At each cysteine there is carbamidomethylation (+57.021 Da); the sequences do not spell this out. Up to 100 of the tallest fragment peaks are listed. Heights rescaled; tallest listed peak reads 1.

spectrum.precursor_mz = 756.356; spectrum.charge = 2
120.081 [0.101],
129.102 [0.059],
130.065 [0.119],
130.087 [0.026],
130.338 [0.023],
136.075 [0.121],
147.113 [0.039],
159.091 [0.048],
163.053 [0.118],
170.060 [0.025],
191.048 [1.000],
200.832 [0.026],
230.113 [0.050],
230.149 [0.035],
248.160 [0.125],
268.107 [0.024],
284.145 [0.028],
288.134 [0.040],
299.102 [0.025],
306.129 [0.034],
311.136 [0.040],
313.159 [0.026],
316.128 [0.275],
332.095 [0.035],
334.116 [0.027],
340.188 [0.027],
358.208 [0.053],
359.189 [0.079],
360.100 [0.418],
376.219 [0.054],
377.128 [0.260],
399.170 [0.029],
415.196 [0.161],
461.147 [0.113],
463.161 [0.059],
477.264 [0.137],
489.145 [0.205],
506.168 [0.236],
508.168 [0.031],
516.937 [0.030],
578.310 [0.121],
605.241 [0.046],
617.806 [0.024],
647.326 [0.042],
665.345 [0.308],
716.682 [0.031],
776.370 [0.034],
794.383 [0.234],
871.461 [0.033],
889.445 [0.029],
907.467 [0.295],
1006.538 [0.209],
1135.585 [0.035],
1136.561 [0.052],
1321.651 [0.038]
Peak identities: y1-H2O 129.102, y1-NH3 130.087, y1 147.113, imm(W) 159.091, a1 163.053, b1 191.048, int TQ 230.113, y2-H2O 230.149, y2 248.160, int WE-CO 288.134, int WE 316.128, y3-H2O 358.208, y3-NH3 359.189, y3 376.219, b2 377.128, int WEV 415.196, y4 477.264, b3 506.168, y5 578.310, b4 605.241, y6-H2O 647.326, y6 665.345, y7-H2O 776.370, y7 794.383, y8-H2O 889.445, y8 907.467, y9 1006.538, y10 1135.585, y11 1321.651
Best candidate: [+43.0058]-M[+15.9949]WEVLESTTQTK
Est. probability: 99%
Mods: carbamylation on the N-terminus and oxidation on M1 | Source protein: Spectrin beta chain, non-erythrocytic 1 (SPTBN1, Q01082) | Taxon: Homo sapiens | Precursor neutral mass: 1510.697 Da | Order not shown by the fragments: none

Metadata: Material from Homo sapiens was analysed. Sample details: material: lung tissue; clinical group: adjacent non-tumor lung; method: label-free LC-MS/MS, Q Exactive, basic reversed-phase fractionation; fraction: bRPLC fraction 12. For digestion, trypsin was used. Frag. method: HCD.